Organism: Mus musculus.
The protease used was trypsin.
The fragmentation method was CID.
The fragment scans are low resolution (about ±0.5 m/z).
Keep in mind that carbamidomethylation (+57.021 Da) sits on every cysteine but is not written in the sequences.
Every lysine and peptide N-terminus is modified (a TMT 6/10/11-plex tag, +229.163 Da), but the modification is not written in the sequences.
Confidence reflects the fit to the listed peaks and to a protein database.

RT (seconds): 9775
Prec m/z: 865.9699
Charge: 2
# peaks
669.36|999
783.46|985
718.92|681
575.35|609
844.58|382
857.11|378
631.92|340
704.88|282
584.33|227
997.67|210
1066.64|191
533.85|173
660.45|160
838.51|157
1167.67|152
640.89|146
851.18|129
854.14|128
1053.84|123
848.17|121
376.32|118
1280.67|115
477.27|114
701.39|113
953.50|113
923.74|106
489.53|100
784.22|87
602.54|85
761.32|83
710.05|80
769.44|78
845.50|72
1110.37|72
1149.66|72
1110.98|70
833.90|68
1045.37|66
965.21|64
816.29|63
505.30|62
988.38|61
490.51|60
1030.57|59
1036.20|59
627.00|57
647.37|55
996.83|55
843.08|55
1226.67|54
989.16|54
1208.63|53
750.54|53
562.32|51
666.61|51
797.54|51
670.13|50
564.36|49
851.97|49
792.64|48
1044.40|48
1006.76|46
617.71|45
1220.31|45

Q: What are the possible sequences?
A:
1) FQPVHDLTIGVEF | confident, 99%

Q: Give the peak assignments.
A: 669.36 -> b10^2+; 783.46 -> b12^2+; 718.92 -> b11^2+; 857.11 -> parent-H2O^2+; 584.33 -> b3-H2O; 1066.64 -> b7; 533.85 -> b7^2+; 838.51 -> b5; 1167.67 -> b8; 640.89 -> b9^2+; 1280.67 -> b9; 477.27 -> a2; 701.39 -> b4; 953.50 -> b6; 602.54 -> b3; 1149.66 -> b8-H2O; 505.30 -> b2; 1030.57 -> y9; 647.37 -> y6-H2O; 1226.67 -> y11; 1208.63 -> y11-H2O; 564.36 -> y5

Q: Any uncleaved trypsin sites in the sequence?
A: Missed cleavages: none.